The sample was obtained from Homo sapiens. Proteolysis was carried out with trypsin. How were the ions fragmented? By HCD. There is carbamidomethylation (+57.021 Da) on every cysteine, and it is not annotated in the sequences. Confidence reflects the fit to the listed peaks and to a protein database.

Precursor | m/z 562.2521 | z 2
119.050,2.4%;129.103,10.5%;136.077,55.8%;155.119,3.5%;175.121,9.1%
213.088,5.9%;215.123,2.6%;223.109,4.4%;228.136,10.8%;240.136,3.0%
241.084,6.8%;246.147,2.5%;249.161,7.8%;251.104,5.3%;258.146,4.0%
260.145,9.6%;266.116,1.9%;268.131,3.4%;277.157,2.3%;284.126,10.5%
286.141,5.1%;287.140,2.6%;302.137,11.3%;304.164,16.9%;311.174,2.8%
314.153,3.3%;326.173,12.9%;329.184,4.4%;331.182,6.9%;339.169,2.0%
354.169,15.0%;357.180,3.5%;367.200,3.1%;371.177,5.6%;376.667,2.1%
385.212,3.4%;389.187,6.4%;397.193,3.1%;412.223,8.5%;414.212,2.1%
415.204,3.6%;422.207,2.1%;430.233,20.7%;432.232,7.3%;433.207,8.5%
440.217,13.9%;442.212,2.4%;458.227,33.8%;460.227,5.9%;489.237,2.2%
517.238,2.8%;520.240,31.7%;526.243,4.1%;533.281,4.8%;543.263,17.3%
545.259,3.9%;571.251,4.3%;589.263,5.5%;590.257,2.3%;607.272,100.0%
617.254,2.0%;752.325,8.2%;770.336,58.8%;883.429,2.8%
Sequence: [Gln->pyro-Glu]-QEIYSSEER (99%)
PTMs: cyclisation to pyroglutamate on the N-terminus
Molecular formula: C47H70N12O20
Calculated mass: 1122.4829 Da
Mass error: +6.0 ppm
Matched intensity: 59%
Backbone bonds with an ion: 7 of 8
Protein match: Transferrin receptor protein 2 (TFR2, Q9UP52)
Protein positions: 690-698
Organism: Homo sapiens
Observed mass: 1122.490 Da
Residues whose order the peaks leave open: Q1-E2
What each peak is: 607.272 = y5, 770.336 = y6, 136.077 = immonium Y, 520.240 = y4, 304.164 = y2, 354.169 = b3, 326.173 = a3, 175.121 = y1, 433.207 = y3, 752.325 = y6-H2O, 249.161 = internal IY-CO, 241.084 = b2, 213.088 = a2, 589.263 = y5-H2O, 251.104 = internal YS, 223.109 = internal YS-CO, 517.238 = b4, 883.429 = y7, 287.140 = y2-NH3, 442.212 = y7++, 277.157 = internal IY, 489.237 = a4, 376.667 = y6-H2O++